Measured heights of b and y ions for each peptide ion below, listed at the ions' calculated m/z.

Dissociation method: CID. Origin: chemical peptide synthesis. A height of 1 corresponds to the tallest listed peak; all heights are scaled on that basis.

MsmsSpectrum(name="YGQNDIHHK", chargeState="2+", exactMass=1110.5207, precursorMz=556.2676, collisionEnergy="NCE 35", ms2=[
    (221.0921, 0.12, "b2+"),
    (267.6610, 0.05, "y4++"),
    (284.1717, 0.55, "y2+"),
    (349.1506, 0.18, "b3+"),
    (421.2306, 0.55, "y3+"),
    (446.2252, 0.38, "y7++"),
    (463.1936, 0.10, "b4+"),
    (474.7359, 0.92, "y8++"),
    (483.2148, 0.25, "b8++"),
    (534.3147, 0.90, "y4+"),
    (578.2205, 0.40, "b5+"),
    (649.3416, 0.30, "y5+"),
    (691.3046, 0.12, "b6+"),
    (763.3846, 0.67, "y6+"),
    (828.3635, 1.00, "b7+"),
    (891.4431, 0.05, "y7+"),
    (948.4646, 0.18, "y8+"),
    (965.4224, 0.55, "b8+")
])

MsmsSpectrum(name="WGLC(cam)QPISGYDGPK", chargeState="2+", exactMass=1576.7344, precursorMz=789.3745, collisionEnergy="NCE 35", ms2=[
    (244.1656, 0.04, "y2+"),
    (301.1870, 0.08, "y3+"),
    (357.1921, 0.05, "b3+"),
    (416.2140, 0.02, "y4+"),
    (467.2375, 0.01, "y9++"),
    (517.2228, 0.06, "b4+"),
    (579.2773, 0.02, "y5+"),
    (611.2820, 0.07, "y11++"),
    (636.2988, 0.11, "y6+"),
    (645.2814, 0.16, "b5+"),
    (667.8241, 0.05, "y12++"),
    (696.3348, 0.02, "y13++"),
    (723.3308, 0.20, "y7+"),
    (742.3341, 0.01, "b6+"),
    (836.4149, 0.03, "y8+"),
    (855.4182, 0.06, "b7+"),
    (933.4677, 1.00, "y9+"),
    (942.4502, 0.02, "b8+"),
    (1061.5262, 0.17, "y10+"),
    (1162.5350, 0.01, "b10+"),
    (1221.5569, 0.13, "y11+"),
    (1277.5619, 0.08, "b11+"),
    (1334.6409, 0.01, "y12+"),
    (1391.6624, 0.02, "y13+")
])

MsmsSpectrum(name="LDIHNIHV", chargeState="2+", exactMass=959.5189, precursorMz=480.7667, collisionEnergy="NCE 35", ms2=[
    (229.1183, 0.05, "b2+"),
    (255.1452, 0.12, "y2+"),
    (297.1557, 0.02, "b5++"),
    (310.1692, 0.10, "y5++"),
    (342.2024, 0.12, "b3+"),
    (366.7112, 1.00, "y6++"),
    (368.2292, 0.07, "y3+"),
    (422.2272, 0.73, "b7++"),
    (424.2247, 0.16, "y7++"),
    (593.3042, 0.04, "b5+"),
    (619.3311, 0.24, "y5+"),
    (706.3882, 0.09, "b6+"),
    (732.4152, 0.08, "y6+"),
    (843.4471, 0.04, "b7+"),
    (847.4421, 0.02, "y7+")
])

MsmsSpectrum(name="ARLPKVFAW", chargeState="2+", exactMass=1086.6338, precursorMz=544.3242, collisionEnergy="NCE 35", ms2=[
    (205.0972, 0.31, "y1+"),
    (219.6448, 0.19, "b4++"),
    (228.1455, 0.13, "b2+"),
    (276.1343, 0.29, "y2+"),
    (333.2265, 0.05, "b6++"),
    (341.2296, 0.22, "b3+"),
    (406.7607, 0.16, "b7++"),
    (423.2027, 0.10, "y3+"),
    (438.2823, 0.06, "b4+"),
    (442.2793, 1.00, "b8++"),
    (508.8056, 0.02, "y8++"),
    (522.2711, 0.05, "y4+"),
    (566.3773, 0.34, "b5+"),
    (650.3661, 0.02, "y5+"),
    (665.4457, 0.60, "b6+"),
    (747.4188, 0.08, "y6+"),
    (812.5141, 0.46, "b7+"),
    (860.5029, 0.10, "y7+"),
    (883.5512, 0.26, "b8+")
])

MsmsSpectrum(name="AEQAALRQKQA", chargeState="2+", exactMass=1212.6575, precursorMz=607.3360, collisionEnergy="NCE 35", ms2=[
    (201.0870, 0.10, "b2+"),
    (218.1135, 0.05, "y2+"),
    (329.1456, 0.08, "b3+"),
    (346.2085, 0.05, "y3+"),
    (400.1827, 0.08, "b4+"),
    (407.7483, 0.01, "y7++"),
    (443.2669, 0.02, "y8++"),
    (471.2198, 0.07, "b5+"),
    (474.2671, 0.04, "y4+"),
    (498.7829, 0.34, "b9++"),
    (507.2962, 0.31, "y9++"),
    (562.8122, 1.00, "b10++"),
    (571.8174, 0.18, "y10++"),
    (584.3038, 0.10, "b6+"),
    (630.3682, 0.23, "y5+"),
    (740.4050, 0.16, "b7+"),
    (743.4523, 0.20, "y6+"),
    (814.4894, 0.19, "y7+"),
    (868.4636, 0.18, "b8+"),
    (885.5265, 0.18, "y8+"),
    (996.5585, 0.55, "b9+"),
    (1013.5851, 0.04, "y9+")
])

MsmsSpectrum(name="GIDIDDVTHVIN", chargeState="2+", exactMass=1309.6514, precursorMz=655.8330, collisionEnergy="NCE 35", ms2=[
    (246.1448, 0.01, "y2+"),
    (286.1397, 0.02, "b3+"),
    (399.2238, 0.02, "b4+"),
    (482.2722, 0.02, "y4+"),
    (483.7300, 0.05, "b9++"),
    (514.2507, 0.02, "b5+"),
    (533.2642, 0.34, "b10++"),
    (583.3198, 0.02, "y5+"),
    (589.8062, 1.00, "b11++"),
    (627.3223, 0.02, "y11++"),
    (629.2777, 0.01, "b6+"),
    (728.3461, 0.03, "b7+"),
    (797.4152, 0.02, "y7+"),
    (829.3938, 0.02, "b8+"),
    (912.4421, 0.04, "y8+"),
    (966.4527, 0.08, "b9+"),
    (1065.5211, 0.46, "b10+"),
    (1140.5531, 0.02, "y10+"),
    (1178.6052, 0.14, "b11+")
])

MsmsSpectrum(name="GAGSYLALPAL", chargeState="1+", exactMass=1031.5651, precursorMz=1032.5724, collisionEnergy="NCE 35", ms2=[
    (413.2758, 0.02, "y4+"),
    (484.3130, 0.01, "y5+"),
    (549.2667, 0.02, "b6+"),
    (620.3038, 0.07, "b7+"),
    (733.3879, 1.00, "b8+"),
    (760.4603, 0.01, "y7+"),
    (830.4407, 0.04, "b9+"),
    (901.4778, 0.16, "b10+"),
    (904.5139, 0.02, "y9+")
])

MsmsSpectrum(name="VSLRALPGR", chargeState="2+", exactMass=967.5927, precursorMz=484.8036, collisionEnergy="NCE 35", ms2=[
    (175.1190, 0.27, "y1+"),
    (187.1077, 0.04, "b2+"),
    (228.6501, 0.02, "b4++"),
    (232.1404, 0.03, "y2+"),
    (257.1608, 0.01, "y5++"),
    (300.1918, 0.02, "b3+"),
    (329.1932, 0.61, "y3+"),
    (335.2114, 0.06, "y6++"),
    (369.2371, 0.03, "b7++"),
    (391.7534, 0.17, "y7++"),
    (397.7478, 0.02, "b8++"),
    (435.2694, 0.11, "y8++"),
    (442.2773, 0.28, "y4+"),
    (456.2929, 0.35, "b4+"),
    (513.3143, 0.77, "y5+"),
    (527.3300, 0.10, "b5+"),
    (640.4141, 1.00, "b6+"),
    (669.4155, 0.01, "y6+"),
    (737.4669, 0.02, "b7+"),
    (794.4883, 0.59, "b8+")
])

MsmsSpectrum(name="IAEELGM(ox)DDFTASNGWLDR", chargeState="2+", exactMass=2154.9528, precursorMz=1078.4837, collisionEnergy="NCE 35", ms2=[
    (403.2299, 0.14, "y3+"),
    (443.2137, 0.09, "b4+"),
    (556.2977, 0.09, "b5+"),
    (589.3093, 0.10, "y4+"),
    (613.3192, 0.05, "b6+"),
    (641.2966, 0.01, "y11++"),
    (646.3307, 0.34, "y5+"),
    (760.3737, 0.42, "y6+"),
    (772.3278, 0.02, "y13++"),
    (800.8384, 0.05, "y14++"),
    (847.4057, 1.00, "y7+"),
    (857.3805, 0.16, "y15++"),
    (875.3815, 0.13, "b8+"),
    (918.4428, 0.73, "y8+"),
    (921.9018, 0.13, "y16++"),
    (986.4231, 0.18, "y17++"),
    (990.4084, 0.21, "b9+"),
    (1019.4905, 0.68, "y9+"),
    (1021.9417, 0.05, "y18++"),
    (1137.4769, 0.19, "b10+"),
    (1166.5588, 0.30, "y10+"),
    (1238.5245, 0.16, "b11+"),
    (1281.5858, 0.25, "y11+"),
    (1309.5616, 0.25, "b12+"),
    (1396.5936, 0.43, "b13+"),
    (1510.6366, 0.10, "b14+"),
    (1543.6482, 0.15, "y13+"),
    (1567.6581, 0.04, "b15+"),
    (1600.6697, 0.67, "y14+"),
    (1713.7537, 0.15, "y15+"),
    (1753.7374, 0.09, "b16+"),
    (1842.7963, 0.02, "y16+"),
    (1866.8214, 0.05, "b17+"),
    (1981.8484, 0.07, "b18+")
])